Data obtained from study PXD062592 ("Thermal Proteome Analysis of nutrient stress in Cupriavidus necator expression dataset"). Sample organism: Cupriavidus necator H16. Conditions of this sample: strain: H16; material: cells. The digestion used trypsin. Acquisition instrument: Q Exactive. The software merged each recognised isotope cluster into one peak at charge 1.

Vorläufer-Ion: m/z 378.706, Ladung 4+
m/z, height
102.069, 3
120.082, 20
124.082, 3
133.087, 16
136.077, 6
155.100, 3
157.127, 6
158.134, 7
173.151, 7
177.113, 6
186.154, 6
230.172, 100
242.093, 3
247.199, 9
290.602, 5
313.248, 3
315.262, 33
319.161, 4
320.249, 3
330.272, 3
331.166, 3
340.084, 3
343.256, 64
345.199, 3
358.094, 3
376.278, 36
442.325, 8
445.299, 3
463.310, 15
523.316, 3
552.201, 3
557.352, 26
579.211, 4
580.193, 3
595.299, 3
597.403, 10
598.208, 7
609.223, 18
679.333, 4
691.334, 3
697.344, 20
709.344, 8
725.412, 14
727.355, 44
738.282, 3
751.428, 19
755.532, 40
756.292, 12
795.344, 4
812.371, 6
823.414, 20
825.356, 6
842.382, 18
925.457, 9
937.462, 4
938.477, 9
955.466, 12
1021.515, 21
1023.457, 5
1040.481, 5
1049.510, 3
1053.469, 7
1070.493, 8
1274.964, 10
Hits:
1. (+229.16)-IVDIDPESK(+229.16) with a calcium ion in place of two protons (+37.947 Da) (unlocalised) | fairly confident
Protein match: DUF5666 domain-containing protein (H16_A0496, Q0KEC5); Residues: 44-52; Organism: Cupriavidus necator; Observed mass: 1510.795 Da
Fragment assignments:
230.172 intact tag
315.262 a(1)
343.256 b(1)
376.278 y(1)
442.325 b(2)
445.299 y(2)-H2O
463.310 y(2)
557.352 b(3)
823.414 b(5)
825.356 y(5)-NH3
842.382 y(5)
937.462 y(6)-H2O
955.466 y(6)
1021.515 a(7)
1049.510 b(7)
1053.469 y(7)-NH3
1070.493 y(7)